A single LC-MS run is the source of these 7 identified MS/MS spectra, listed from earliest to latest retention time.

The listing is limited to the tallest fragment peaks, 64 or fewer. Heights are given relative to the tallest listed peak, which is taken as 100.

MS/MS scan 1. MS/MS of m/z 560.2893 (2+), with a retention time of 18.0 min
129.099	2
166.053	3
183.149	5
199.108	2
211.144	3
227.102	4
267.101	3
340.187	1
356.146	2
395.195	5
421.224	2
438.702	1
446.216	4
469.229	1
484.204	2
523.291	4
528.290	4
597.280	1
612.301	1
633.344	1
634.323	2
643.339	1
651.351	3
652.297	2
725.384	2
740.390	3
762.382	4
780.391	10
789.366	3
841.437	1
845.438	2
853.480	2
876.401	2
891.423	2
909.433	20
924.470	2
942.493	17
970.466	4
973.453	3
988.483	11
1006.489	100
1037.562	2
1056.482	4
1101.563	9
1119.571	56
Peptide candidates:
  LPEEQKKTM(+15.99) | 0.99
Theoretical neutral mass: 1118.5642 Da
Backbone bonds with an ion: 8 of 8
Protein: Coiled-coil domain-containing protein 28B (CCDC28B, Q9BUN5)
Residues: 156-164
What each peak is:
129.099	2	?
166.053	3	y1
183.149	5	a2
199.108	2	internal-PE-CO
211.144	3	b2
227.102	4	internal-PE
267.101	3	y2
340.187	1	b3
356.146	2	internal-PEE
395.195	5	y3
421.224	2	?
438.702	1	?
446.216	4	y7-H2O++
469.229	1	b4
484.204	2	internal-PEEQ
523.291	4	y4
528.290	4	prec-CH4SO++
597.280	1	?
612.301	1	internal-PEEQK
633.344	1	y5-H2O
634.323	2	y5-NH3
643.339	1	?
651.351	3	y5
652.297	2	?
725.384	2	b6
740.390	3	internal-PEEQKK
762.382	4	y6-H2O
780.391	10	y6
789.366	3	?
841.437	1	?
845.438	2	y7-CH4SO
853.480	2	b7
876.401	2	?
891.423	2	y7-H2O
909.433	20	y7
924.470	2	?
942.493	17	y8-CH4SO
970.466	4	?
973.453	3	?
988.483	11	y8-H2O
1006.489	100	y8
1037.562	2	?
1056.482	4	?
1101.563	9	?
1119.571	56	prec

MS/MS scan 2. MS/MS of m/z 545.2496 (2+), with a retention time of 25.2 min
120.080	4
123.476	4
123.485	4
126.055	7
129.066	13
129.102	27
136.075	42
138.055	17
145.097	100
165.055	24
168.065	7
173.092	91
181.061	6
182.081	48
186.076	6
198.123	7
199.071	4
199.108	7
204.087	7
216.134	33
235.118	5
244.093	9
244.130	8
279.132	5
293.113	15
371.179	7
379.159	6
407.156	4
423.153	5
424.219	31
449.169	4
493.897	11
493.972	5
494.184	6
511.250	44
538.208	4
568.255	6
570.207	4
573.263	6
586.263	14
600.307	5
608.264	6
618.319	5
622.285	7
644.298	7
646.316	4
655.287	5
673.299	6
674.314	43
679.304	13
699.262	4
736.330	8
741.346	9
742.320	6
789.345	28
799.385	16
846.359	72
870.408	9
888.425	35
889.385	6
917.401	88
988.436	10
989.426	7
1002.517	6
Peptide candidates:
  TAAGDYSKGGY | 0.99
Theoretical neutral mass: 1088.4775 Da
Backbone bonds with an ion: 8 of 10
Protein: Ubiquitin-associated protein 2 (UBAP2, Q5T6F2)
Residues: 974-984
What each peak is:
120.080	4	?
123.476	4	?
123.485	4	?
126.055	7	?
129.066	13	internal-AG
129.102	27	?
136.075	42	immonium Y
138.055	17	?
145.097	100	a2
165.055	24	?
168.065	7	?
173.092	91	b2
181.061	6	?
182.081	48	y1
186.076	6	?
198.123	7	?
199.071	4	?
199.108	7	?
204.087	7	?
216.134	33	a3
235.118	5	?
244.093	9	internal-AGD
244.130	8	b3
279.132	5	?
293.113	15	?
371.179	7	?
379.159	6	?
407.156	4	internal-AGDY
423.153	5	internal-GDYS
424.219	31	y4
449.169	4	?
493.897	11	?
493.972	5	?
494.184	6	?
511.250	44	y5
538.208	4	?
568.255	6	?
570.207	4	?
573.263	6	?
586.263	14	?
600.307	5	?
608.264	6	?
618.319	5	?
622.285	7	?
644.298	7	?
646.316	4	?
655.287	5	?
673.299	6	?
674.314	43	y6
679.304	13	?
699.262	4	?
736.330	8	?
741.346	9	?
742.320	6	?
789.345	28	y7
799.385	16	?
846.359	72	y8
870.408	9	?
888.425	35	?
889.385	6	?
917.401	88	y9
988.436	10	y10
989.426	7	?
1002.517	6	?

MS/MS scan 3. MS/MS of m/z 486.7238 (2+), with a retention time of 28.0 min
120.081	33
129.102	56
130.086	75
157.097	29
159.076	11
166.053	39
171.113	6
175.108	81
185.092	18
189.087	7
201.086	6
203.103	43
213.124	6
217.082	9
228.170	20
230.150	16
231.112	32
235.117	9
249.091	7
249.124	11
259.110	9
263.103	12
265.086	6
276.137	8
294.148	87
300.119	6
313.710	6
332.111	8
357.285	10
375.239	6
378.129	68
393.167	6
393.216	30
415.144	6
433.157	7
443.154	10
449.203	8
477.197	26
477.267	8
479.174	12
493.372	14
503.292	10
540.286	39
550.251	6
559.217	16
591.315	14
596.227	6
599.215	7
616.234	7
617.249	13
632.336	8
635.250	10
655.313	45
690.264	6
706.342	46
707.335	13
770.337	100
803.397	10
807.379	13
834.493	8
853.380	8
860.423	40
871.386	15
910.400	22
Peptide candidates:
  TTDDFVKM(+15.99) | 0.99
Theoretical neutral mass: 971.4270 Da
Backbone bonds with an ion: 7 of 7
Protein: Hydroxysteroid dehydrogenase-like protein 2 (HSDL2, Q6YN16)
Residues: 372-379
What each peak is:
120.081	33	immonium F
129.102	56	?
130.086	75	?
157.097	29	?
159.076	11	?
166.053	39	y1
171.113	6	?
175.108	81	a2
185.092	18	b2-H2O
189.087	7	internal-TD-CO
201.086	6	?
203.103	43	b2
213.124	6	?
217.082	9	internal-TD
228.170	20	internal-VK
230.150	16	y2-CH4SO
231.112	32	?
235.117	9	?
249.091	7	?
249.124	11	?
259.110	9	?
263.103	12	internal-DF
265.086	6	?
276.137	8	y2-H2O
294.148	87	y2
300.119	6	b3-H2O
313.710	6	?
332.111	8	internal-TDD
357.285	10	?
375.239	6	internal-FVK
378.129	68	internal-DDF
393.167	6	?
393.216	30	y3
415.144	6	b4-H2O
433.157	7	b4
443.154	10	?
449.203	8	?
477.197	26	internal-DDFV
477.267	8	?
479.174	12	internal-TDDF
493.372	14	?
503.292	10	?
540.286	39	y4
550.251	6	?
559.217	16	?
591.315	14	y5-CH4SO
596.227	6	?
599.215	7	?
616.234	7	?
617.249	13	?
632.336	8	?
635.250	10	?
655.313	45	y5
690.264	6	?
706.342	46	y6-CH4SO
707.335	13	?
770.337	100	y6
803.397	10	?
807.379	13	?
834.493	8	?
853.380	8	y7-H2O
860.423	40	?
871.386	15	y7
910.400	22	?

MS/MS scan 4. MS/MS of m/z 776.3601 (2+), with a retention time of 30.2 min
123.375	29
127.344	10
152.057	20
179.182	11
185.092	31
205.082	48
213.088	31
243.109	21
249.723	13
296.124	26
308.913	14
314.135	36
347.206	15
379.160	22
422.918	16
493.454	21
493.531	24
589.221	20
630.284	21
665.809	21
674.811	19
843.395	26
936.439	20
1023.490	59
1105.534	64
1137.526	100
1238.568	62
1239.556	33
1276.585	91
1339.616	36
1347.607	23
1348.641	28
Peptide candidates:
  DPTTNSARVYNGAAD | 0.99
Theoretical neutral mass: 1550.6961 Da
Backbone bonds with an ion: 9 of 14
Protein: Reduced folate transporter (SLC19A1, P41440)
Residues: 296-310
What each peak is:
123.375	29	?
127.344	10	?
152.057	20	?
179.182	11	?
185.092	31	a2
205.082	48	y2
213.088	31	b2
243.109	21	internal-NGA
249.723	13	?
296.124	26	b3-H2O
308.913	14	?
314.135	36	b3
347.206	15	?
379.160	22	?
422.918	16	?
493.454	21	?
493.531	24	?
589.221	20	?
630.284	21	b12-NH3++
665.809	21	b13-NH3++
674.811	19	?
843.395	26	b8
936.439	20	y9
1023.490	59	y10
1105.534	64	b10
1137.526	100	y11
1238.568	62	y12
1239.556	33	?
1276.585	91	b12
1339.616	36	y13
1347.607	23	b13
1348.641	28	?

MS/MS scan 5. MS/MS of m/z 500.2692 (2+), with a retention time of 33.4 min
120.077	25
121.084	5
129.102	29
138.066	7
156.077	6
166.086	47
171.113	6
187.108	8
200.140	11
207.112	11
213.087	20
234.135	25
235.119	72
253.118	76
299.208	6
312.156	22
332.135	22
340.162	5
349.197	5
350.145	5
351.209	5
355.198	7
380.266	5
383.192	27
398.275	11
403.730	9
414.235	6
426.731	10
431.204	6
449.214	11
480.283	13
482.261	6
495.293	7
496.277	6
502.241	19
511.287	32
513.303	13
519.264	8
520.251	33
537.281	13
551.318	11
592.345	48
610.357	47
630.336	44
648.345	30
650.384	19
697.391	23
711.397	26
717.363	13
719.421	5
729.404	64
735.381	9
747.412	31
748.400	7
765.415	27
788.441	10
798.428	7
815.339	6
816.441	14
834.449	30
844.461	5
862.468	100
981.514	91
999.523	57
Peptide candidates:
  HPDVAKVSF | 0.99
Theoretical neutral mass: 998.5185 Da
Backbone bonds with an ion: 8 of 8
Protein: 4-trimethylaminobutyraldehyde dehydrogenase (ALDH9A1, P49189)
Residues: 222-230
What each peak is:
120.077	25	?
121.084	5	?
129.102	29	?
138.066	7	?
156.077	6	?
166.086	47	y1
171.113	6	internal-VA
187.108	8	internal-VS
200.140	11	internal-AK
207.112	11	?
213.087	20	internal-PD
234.135	25	?
235.119	72	b2
253.118	76	y2
299.208	6	internal-VAK
312.156	22	internal-PDV
332.135	22	b3-H2O
340.162	5	?
349.197	5	?
350.145	5	b3
351.209	5	?
355.198	7	?
380.266	5	?
383.192	27	internal-PDVA
398.275	11	internal-VAKV
403.730	9	?
414.235	6	internal-DVAK
426.731	10	?
431.204	6	b4-H2O
449.214	11	b4
480.283	13	y4
482.261	6	?
495.293	7	?
496.277	6	?
502.241	19	b5-H2O
511.287	32	internal-PDVAK
513.303	13	?
519.264	8	?
520.251	33	b5
537.281	13	?
551.318	11	y5
592.345	48	?
610.357	47	internal-PDVAKV
630.336	44	b6-H2O
648.345	30	b6
650.384	19	y6
697.391	23	?
711.397	26	?
717.363	13	?
719.421	5	a7
729.404	64	b7-H2O
735.381	9	?
747.412	31	b7
748.400	7	?
765.415	27	y7
788.441	10	?
798.428	7	?
815.339	6	?
816.441	14	b8-H2O
834.449	30	b8
844.461	5	y8-H2O
862.468	100	y8
981.514	91	?
999.523	57	prec

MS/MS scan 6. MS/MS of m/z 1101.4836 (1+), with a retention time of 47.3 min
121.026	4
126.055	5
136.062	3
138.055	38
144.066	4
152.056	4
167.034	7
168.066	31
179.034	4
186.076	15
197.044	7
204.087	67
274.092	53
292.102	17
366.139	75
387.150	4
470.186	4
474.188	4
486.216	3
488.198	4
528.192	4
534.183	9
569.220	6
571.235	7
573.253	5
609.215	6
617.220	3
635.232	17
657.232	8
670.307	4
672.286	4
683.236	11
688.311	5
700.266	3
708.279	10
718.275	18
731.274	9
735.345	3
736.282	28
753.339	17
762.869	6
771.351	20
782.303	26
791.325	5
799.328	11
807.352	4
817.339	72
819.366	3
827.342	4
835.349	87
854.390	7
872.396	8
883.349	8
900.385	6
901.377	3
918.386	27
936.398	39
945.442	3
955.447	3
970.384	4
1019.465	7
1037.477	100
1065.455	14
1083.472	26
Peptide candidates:
  M(+15.99)PSSDTTVTF | 0.99
Theoretical neutral mass: 1100.4696 Da
Backbone bonds with an ion: 5 of 9
Protein: Mitogen-activated protein kinase kinase kinase 1 (MAP3K1, Q13233)
Residues: 1140-1149
What each peak is:
121.026	4	?
126.055	5	?
136.062	3	?
138.055	38	?
144.066	4	?
152.056	4	?
167.034	7	?
168.066	31	?
179.034	4	?
186.076	15	?
197.044	7	?
204.087	67	?
274.092	53	?
292.102	17	?
366.139	75	?
387.150	4	internal-PSSD
470.186	4	b5-CH4SO
474.188	4	?
486.216	3	?
488.198	4	internal-PSSDT
528.192	4	?
534.183	9	b5
569.220	6	?
571.235	7	b6-CH4SO
573.253	5	?
609.215	6	?
617.220	3	b6-H2O
635.232	17	b6
657.232	8	?
670.307	4	?
672.286	4	b7-CH4SO
683.236	11	?
688.311	5	?
700.266	3	?
708.279	10	?
718.275	18	b7-H2O
731.274	9	?
735.345	3	?
736.282	28	b7
753.339	17	?
762.869	6	?
771.351	20	b8-CH4SO
782.303	26	?
791.325	5	?
799.328	11	?
807.352	4	a8
817.339	72	b8-H2O
819.366	3	?
827.342	4	?
835.349	87	b8
854.390	7	?
872.396	8	b9-CH4SO
883.349	8	?
900.385	6	?
901.377	3	?
918.386	27	b9-H2O
936.398	39	b9
945.442	3	?
955.447	3	?
970.384	4	?
1019.465	7	?
1037.477	100	prec-CH4SO
1065.455	14	?
1083.472	26	prec-H2O

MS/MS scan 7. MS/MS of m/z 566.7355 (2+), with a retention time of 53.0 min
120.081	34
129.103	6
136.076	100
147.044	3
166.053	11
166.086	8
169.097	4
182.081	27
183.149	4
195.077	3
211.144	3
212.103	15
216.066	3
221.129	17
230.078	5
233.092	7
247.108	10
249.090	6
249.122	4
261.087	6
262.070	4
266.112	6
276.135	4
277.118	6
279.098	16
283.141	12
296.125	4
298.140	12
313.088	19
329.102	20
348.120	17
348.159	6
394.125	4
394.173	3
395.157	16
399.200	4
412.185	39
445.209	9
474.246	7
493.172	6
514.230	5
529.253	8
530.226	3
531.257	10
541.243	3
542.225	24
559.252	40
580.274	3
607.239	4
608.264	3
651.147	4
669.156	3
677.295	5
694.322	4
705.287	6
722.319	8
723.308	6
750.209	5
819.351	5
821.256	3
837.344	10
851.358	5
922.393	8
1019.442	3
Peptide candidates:
  NPAEFYDNY | 0.99
Theoretical neutral mass: 1131.4509 Da
Backbone bonds with an ion: 7 of 8
Protein: Zinc finger CCCH domain-containing protein 6 (ZC3H6, P61129)
Residues: 593-601
What each peak is:
120.081	34	immonium F
129.103	6	?
136.076	100	immonium Y
147.044	3	?
166.053	11	?
166.086	8	?
169.097	4	internal-PA
182.081	27	y1
183.149	4	?
195.077	3	b2-NH3
211.144	3	?
212.103	15	b2
216.066	3	?
221.129	17	?
230.078	5	internal-DN
233.092	7	?
247.108	10	?
249.090	6	?
249.122	4	internal-EF-CO
261.087	6	?
262.070	4	?
266.112	6	b3-NH3
276.135	4	?
277.118	6	internal-EF
279.098	16	y2-NH3
283.141	12	b3
296.125	4	y2
298.140	12	internal-PAE
313.088	19	?
329.102	20	?
348.120	17	?
348.159	6	internal-AEF
394.125	4	y3-NH3
394.173	3	b4-H2O
395.157	16	b4-NH3
399.200	4	?
412.185	39	b4
445.209	9	internal-PAEF
474.246	7	?
493.172	6	?
514.230	5	?
529.253	8	?
530.226	3	?
531.257	10	a5
541.243	3	b5-H2O
542.225	24	b5-NH3
559.252	40	b5
580.274	3	?
607.239	4	?
608.264	3	?
651.147	4	?
669.156	3	?
677.295	5	?
694.322	4	a6
705.287	6	b6-NH3
722.319	8	b6
723.308	6	?
750.209	5	?
819.351	5	?
821.256	3	?
837.344	10	b7
851.358	5	?
922.393	8	?
1019.442	3	?

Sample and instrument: Species of origin: Homo sapiens. The peptides under study were measured in the absence of a protease digestion step. Data acquired on Q Exactive.